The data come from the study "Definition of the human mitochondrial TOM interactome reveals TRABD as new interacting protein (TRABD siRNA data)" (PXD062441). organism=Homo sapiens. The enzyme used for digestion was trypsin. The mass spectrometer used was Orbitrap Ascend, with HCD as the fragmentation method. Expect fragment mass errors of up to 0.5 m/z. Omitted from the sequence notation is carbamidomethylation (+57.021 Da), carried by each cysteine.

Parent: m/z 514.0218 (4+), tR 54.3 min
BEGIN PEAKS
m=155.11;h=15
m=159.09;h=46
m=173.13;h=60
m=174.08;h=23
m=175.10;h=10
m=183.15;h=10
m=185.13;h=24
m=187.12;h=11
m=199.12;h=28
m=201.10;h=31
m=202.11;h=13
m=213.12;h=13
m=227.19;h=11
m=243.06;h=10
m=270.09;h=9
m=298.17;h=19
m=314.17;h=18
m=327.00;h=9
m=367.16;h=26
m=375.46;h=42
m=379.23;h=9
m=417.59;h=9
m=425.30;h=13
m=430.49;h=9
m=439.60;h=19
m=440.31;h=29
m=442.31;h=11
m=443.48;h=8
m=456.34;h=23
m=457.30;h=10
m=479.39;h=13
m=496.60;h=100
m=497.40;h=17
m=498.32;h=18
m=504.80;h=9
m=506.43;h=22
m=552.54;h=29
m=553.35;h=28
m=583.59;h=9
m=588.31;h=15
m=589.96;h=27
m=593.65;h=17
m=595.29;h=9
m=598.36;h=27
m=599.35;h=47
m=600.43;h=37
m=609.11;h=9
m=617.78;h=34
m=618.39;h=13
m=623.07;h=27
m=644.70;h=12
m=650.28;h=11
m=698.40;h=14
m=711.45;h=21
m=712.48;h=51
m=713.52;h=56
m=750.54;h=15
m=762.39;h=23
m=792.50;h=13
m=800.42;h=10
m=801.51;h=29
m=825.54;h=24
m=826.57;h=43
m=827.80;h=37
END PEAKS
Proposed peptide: SVVLMSHLGR[+10.0083]PDGVPMPDK[+8.0142] [near certain]
Formula: C76[13C]12H147N19[15N]6O26S2 | Error: -1.7 ppm | Protein's organism: Homo sapiens
Fragment matches:
155.11 → y1
270.09 → y2
367.16 → y3
498.32 → y4
595.29 → y5
762.39 → y14(2+)
187.12 → b2
599.35 → b6-H2O
159.09 → a2
650.28 → y12(2+) or y18-H2O(3+)